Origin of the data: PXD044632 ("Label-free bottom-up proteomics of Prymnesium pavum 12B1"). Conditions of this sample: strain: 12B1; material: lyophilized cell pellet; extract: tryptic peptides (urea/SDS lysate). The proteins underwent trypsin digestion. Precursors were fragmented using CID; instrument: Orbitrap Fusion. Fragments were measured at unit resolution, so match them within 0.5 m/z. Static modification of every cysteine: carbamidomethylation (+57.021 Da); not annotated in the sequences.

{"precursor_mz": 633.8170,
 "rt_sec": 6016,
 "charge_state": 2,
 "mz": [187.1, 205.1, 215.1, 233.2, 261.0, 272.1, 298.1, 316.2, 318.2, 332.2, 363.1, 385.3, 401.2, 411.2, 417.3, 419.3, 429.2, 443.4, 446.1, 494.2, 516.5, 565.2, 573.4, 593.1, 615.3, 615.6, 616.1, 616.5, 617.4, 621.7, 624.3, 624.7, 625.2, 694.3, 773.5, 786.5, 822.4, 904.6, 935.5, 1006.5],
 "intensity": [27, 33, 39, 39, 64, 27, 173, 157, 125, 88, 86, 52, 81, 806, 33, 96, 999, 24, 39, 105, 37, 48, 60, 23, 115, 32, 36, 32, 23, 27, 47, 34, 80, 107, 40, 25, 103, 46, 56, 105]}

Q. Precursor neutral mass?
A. Mass (neutral) 1265.619 Da, computed as (m/z − 1.00728) × 2.

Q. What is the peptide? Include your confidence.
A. LFALQEAMGMR
Confidence in the match: confident, 99%
Close rivals: none in contention

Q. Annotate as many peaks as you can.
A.
233.2 a2
332.2 b3
363.1 y3
411.2 y7++
417.3 a4
494.2 y4
565.2 y5
573.4 b5
624.7 parent-H2O++
694.3 y6
773.5 b7
822.4 y7
904.6 b8
935.5 y8
1006.5 y9

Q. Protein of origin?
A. Vta1/callose synthase N-terminal domain-containing protein (AB1Y20_008041, A0AB34IT26), residues 37 to 47.